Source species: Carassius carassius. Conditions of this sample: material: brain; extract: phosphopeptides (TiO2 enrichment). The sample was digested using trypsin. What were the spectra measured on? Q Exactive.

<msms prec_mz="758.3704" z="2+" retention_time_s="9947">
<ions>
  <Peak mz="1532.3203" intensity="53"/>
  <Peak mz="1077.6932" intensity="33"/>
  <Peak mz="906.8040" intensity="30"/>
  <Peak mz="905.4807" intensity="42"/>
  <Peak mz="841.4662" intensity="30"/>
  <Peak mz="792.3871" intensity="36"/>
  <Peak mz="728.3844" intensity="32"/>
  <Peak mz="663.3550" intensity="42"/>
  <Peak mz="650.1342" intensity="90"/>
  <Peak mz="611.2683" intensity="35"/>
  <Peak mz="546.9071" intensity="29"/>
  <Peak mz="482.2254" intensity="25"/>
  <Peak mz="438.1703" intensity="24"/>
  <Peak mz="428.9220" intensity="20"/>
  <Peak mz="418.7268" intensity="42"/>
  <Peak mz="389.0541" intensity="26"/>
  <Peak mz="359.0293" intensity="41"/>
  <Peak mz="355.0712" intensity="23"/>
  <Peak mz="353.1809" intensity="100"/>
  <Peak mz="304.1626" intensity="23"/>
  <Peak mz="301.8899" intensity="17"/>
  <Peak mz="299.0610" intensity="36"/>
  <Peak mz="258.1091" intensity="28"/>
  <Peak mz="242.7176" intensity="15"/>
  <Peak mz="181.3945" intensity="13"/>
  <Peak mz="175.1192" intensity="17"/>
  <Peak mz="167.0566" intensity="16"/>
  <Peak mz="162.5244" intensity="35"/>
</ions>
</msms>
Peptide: (pyro)-QLQEELEM(ox)LVER
Reliability: 0.99
Not ruled out: none
Mods: cyclisation to pyroglutamate on the N-terminus and oxidation on M8 | Molecular formula: C64H106N16O24S | Precursor mass error: -1.6 ppm | Explained intensity: 34% | Bond coverage: 7 of 11 | Neutral mass: 1514.726 Da
Ions assigned: 175.1192 is y1 | 304.1626 is y2 | 663.3550 is y5 | 792.3871 is y6 | 905.4807 is y7 | 353.1809 is b3 | 482.2254 is b4 | 611.2683 is b5